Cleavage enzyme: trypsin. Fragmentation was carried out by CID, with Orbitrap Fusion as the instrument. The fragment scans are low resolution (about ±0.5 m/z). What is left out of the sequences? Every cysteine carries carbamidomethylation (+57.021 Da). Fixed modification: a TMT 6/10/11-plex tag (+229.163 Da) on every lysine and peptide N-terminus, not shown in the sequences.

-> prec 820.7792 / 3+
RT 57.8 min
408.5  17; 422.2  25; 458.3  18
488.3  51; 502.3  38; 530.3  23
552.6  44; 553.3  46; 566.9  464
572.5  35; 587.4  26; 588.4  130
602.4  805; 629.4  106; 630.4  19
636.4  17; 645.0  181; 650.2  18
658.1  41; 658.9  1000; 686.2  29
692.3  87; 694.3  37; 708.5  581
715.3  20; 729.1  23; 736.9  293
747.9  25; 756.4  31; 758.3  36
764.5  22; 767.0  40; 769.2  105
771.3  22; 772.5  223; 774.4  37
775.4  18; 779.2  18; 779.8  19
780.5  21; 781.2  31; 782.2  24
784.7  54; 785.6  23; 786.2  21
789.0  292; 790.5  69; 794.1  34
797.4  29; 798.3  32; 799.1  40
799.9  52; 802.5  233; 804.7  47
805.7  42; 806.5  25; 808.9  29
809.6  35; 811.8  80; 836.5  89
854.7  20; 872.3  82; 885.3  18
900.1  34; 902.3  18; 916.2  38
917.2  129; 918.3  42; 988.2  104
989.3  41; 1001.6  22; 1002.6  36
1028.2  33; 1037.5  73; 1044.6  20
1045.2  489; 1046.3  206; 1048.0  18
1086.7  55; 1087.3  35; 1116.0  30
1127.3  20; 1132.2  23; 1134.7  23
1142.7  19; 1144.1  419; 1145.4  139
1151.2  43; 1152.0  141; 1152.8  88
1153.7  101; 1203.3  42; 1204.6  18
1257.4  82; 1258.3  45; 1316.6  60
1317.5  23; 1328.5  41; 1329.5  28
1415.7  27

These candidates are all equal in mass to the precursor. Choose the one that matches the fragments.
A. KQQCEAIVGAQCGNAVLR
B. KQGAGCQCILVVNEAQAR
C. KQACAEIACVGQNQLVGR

It's A: KQQCEAIVGAQCGNAVLR.

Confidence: 99%
Identified fragments: 566.9 b5++ | 572.5 y11++ | 602.4 b6++ | 629.4 y12++ or y6 | 658.9 b7++ | 708.5 b8++ | 715.3 b2 | 729.1 y14++ | 736.9 b9++ | 772.5 b10++ | 789.0 y7 | 836.5 b11++ | 916.2 b12++ | 917.2 y8 | 918.3 y8 iso1 | 988.2 y9 | 989.3 y9 iso1 | 1045.2 y10 | 1046.3 y10 iso1 | 1132.2 b5 | 1144.1 y11 | 1203.3 b6 | 1257.4 y12 | 1258.3 y12 iso1 | 1316.6 b7 | 1317.5 b7 iso1 | 1328.5 y13 | 1329.5 y13 iso1